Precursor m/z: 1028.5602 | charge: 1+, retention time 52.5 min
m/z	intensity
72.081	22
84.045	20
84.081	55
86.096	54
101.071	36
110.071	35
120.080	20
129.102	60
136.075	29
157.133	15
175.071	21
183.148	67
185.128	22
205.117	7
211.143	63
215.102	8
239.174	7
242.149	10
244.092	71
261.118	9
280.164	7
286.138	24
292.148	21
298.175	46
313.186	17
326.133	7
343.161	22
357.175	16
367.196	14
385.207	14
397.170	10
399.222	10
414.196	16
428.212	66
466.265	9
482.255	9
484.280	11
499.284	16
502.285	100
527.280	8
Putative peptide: ALQDVPLSSV
Probability: 99%
Competing matches: none in contention
Mods: none
Mass error: -2.0 ppm
Matched intensity: 47%
Cleavages seen: 6 of 9
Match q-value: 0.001
Source protein: Large ribosomal subunit protein uL11m (MRPL11, Q9Y3B7)
Assignments: 72.081 (imm(V)); 84.045 (imm(Q-NH3)); 86.096 (imm(L/I)); 101.071 (imm(Q)); 157.133 (a2); 185.128 (b2); 205.117 (y2); 280.164 (internal-PLS-H2O); 292.148 (y3); 298.175 (internal-PLS); 313.186 (b3); 343.161 (internal-QDV); 357.175 (internal-LQD); 385.207 (internal-PLSS); 428.212 (b4); 499.284 (a5); 502.285 (y5); 527.280 (b5)

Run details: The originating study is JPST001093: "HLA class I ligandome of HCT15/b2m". Species sampled: Homo sapiens. HLA class I complexes immunoprecipitated from cells with W6/32 antibody; bound peptides eluted and analysed by LC-MS/MS on a Q Exactive. Note that the peptides were measured with no protease digestion. Instrument: Q Exactive.